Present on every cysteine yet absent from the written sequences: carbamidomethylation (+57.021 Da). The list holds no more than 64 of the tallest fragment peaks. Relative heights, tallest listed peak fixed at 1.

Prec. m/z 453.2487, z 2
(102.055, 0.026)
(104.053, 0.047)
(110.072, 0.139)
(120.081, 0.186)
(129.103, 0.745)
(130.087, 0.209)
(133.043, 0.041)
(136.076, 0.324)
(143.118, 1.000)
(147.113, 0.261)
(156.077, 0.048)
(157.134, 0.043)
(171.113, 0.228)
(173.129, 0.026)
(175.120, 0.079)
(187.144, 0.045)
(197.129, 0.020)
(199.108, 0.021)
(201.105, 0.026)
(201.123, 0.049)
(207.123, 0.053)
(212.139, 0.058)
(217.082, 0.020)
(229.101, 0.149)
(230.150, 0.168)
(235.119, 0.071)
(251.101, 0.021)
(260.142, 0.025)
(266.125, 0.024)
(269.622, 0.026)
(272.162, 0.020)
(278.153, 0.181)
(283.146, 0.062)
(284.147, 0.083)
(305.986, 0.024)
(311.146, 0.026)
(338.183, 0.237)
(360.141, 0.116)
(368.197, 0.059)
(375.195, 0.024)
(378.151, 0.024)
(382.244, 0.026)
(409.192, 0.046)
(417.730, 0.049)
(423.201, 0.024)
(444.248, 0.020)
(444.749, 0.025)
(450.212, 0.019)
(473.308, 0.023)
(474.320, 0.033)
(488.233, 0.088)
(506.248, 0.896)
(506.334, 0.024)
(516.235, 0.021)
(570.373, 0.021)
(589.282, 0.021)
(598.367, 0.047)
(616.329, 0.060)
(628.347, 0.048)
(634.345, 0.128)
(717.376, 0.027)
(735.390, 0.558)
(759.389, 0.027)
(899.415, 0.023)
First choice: AVTKPMMK, probability 0.99
PTMs: none | Formula: C39H72N10O10S2 | Calculated monoisotopic mass: 904.4874 Da | Mass error: -5.1 ppm | Explained intensity: 72% | Bond coverage: 7 of 7 | Organism: Clostridioides difficile | Residues the ladder does not order: none
Interpreted peaks:
a2+ 143.118
y4+ 506.248
y1-H2O+ 129.103
y6+ 735.390
y1+ 147.113
b2+ 171.113
y1-NH3+ 130.087
y2+ 278.153
internal TK 230.150
internal PM 229.101
y5+ 634.345
internal PMM 360.141
y4-H2O+ 488.233
y6++ 368.197
internal TK-H2O 212.139
internal VT 201.123
y7++ 417.730
b6+ 628.347
imm. M 104.053
y3+ 409.192
b7+ 759.389
y6-H2O+ 717.376
internal PM-CO 201.105
internal VT-CO 173.129
b4-H2O+ 382.244
y2-H2O+ 260.142
prec-H2O++ 444.248
b3+ 272.162

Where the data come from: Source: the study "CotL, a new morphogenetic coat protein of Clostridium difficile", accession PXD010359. The sample analysed here came from Clostridioides difficile 630. Sample details: strain: 630; material: spores; extract: total spore proteins, urea 8 M. Digest: trypsin. Acquisition details: instrument Q Exactive HF, fragmentation HCD.